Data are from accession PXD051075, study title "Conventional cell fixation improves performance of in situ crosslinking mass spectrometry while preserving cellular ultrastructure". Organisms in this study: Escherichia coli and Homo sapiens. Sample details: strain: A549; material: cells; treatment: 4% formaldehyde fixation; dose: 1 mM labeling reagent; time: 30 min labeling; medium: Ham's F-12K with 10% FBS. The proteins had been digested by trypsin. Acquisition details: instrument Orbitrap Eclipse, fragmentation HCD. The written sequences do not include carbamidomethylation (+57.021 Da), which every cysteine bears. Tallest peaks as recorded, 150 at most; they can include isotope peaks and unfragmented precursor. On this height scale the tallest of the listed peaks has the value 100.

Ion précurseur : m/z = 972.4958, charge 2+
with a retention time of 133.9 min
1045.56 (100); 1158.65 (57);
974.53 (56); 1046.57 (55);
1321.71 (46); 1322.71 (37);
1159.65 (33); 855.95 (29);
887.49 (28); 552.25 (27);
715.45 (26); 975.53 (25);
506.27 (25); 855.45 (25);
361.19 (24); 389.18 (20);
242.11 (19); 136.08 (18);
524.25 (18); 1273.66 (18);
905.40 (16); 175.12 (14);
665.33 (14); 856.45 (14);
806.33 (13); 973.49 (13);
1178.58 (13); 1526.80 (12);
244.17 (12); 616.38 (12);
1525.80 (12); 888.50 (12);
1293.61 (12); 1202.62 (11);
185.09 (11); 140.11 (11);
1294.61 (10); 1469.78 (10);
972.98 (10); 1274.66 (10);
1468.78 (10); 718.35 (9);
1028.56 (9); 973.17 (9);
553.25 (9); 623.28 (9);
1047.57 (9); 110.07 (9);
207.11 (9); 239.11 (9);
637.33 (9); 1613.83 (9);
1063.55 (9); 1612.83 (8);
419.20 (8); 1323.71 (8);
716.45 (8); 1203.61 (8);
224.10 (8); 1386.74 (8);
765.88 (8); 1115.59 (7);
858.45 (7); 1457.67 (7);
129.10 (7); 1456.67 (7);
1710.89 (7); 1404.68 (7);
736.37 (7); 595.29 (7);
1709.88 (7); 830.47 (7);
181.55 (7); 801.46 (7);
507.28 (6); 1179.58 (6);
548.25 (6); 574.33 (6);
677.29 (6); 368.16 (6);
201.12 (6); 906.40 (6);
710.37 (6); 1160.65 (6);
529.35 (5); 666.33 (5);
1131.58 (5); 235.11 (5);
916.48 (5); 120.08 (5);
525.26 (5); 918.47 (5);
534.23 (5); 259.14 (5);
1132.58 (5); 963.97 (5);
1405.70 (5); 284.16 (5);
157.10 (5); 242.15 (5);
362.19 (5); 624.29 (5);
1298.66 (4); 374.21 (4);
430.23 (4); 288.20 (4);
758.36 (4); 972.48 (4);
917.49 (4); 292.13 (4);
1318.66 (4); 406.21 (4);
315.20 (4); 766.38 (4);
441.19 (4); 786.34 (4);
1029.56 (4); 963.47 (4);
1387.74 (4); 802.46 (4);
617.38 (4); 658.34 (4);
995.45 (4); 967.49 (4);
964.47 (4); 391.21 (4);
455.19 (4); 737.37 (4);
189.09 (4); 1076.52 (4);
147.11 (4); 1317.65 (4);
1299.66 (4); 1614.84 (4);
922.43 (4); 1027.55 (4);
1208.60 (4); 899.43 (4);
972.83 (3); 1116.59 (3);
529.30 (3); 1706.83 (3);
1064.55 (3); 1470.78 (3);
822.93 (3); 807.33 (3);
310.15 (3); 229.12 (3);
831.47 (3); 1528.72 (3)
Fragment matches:
175.12,y1 +R
288.20,y2 +L
529.35,y4 +GK(+56.03)
616.38,y5 +S
715.45,y6 +V
830.47,y7 +D
887.49,y8 +G
974.53,y9 +S
1045.56,y10 +A
1158.65,y11 +I
1321.71,y12 +Y
1468.78,y13 +F
1525.80,y14 +G
1612.83,y15 +S
1709.88,y16 +P
855.45,y16++
235.11,b2 +YA
623.28,b6
786.34,b7 +Y
899.43,b8 +I
1027.55,y10-H2O
207.11,a2
595.29,a6
157.10,internal PS-CO
185.09,internal PS
224.10,internal PSG-H2O
242.11,internal PSG
242.15,internal GK(+56.03)
292.13,internal SGF
368.16,internal GFY
389.18,internal PSGF
455.19,internal SGFY
552.25,internal PSGFY
665.33,internal PSGFYI
120.08,Imm-F
136.08,Imm-Y
553.25,internal PSGFY isotope
617.38,y5 isotope
624.29,b6 isotope
666.33,internal PSGFYI isotope
716.45,y6 isotope
831.47,y7 isotope
855.95,y16++ isotope
856.45,y16++ 2nd isotope
888.50,y8 isotope
975.53,y9 isotope
1046.57,y10 isotope
1047.57,y10 2nd isotope
1159.65,y11 isotope
1160.65,y11 2nd isotope
1322.71,y12 isotope
1323.71,y12 2nd isotope
1469.78,y13 isotope
1470.78,y13 2nd isotope
1526.80,y14 isotope
1613.83,y15 isotope
1614.84,y15 2nd isotope
1710.89,y16 isotope
Potential peptides:
#1 YAPSGFYIASGDVSGK(+56.03)LR	probable
Mods: propionylation on K16; Formula: C89H134N22O27; Theoretical neutral mass: 1942.9789 Da; Precursor mass error: -0.9 ppm; Share of listed intensity explained: 59%; Backbone bonds with an ion: 15 of 17; Taxon: Homo sapiens; Order taken from the database: Y1-A2, G15-K16